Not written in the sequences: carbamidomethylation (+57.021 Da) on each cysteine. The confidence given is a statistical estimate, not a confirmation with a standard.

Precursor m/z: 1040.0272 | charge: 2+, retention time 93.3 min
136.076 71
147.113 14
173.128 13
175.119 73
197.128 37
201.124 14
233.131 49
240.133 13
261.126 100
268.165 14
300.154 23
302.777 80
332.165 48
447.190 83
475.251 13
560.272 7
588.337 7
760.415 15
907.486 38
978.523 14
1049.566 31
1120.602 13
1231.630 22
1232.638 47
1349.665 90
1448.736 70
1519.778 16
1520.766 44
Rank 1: M[+15.9949]LADLAVNDAAAFTALADAAK - very high, 99%
PTMs: oxidation on M1 | Calculated monoisotopic mass: 2078.0354 Da | Error: +2.1 ppm | Share of listed intensity explained: 66% | Precursor neutral mass: 2078.040 Da
What each peak is:
mz,ion
147.113,y1 +K
475.251,y5
588.337,y6 +L
760.415,y8 +TA
907.486,y9 +F
978.523,y10 +A
1049.566,y11 +A
1120.602,y12 +A
1349.665,y14 +ND
1448.736,y15 +V
1519.778,y16 +A
261.126,b2 +M[+15.9949]L
332.165,b3 +A
447.190,b4 +D
560.272,b5 +L
201.124,y2-NH3
197.128,b2-CH4SO
268.165,b3-CH4SO
233.131,a2
300.154,LAD internal

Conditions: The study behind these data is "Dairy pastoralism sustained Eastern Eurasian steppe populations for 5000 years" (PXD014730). The proteins were cleaved with trypsin. Acquired on Q Exactive.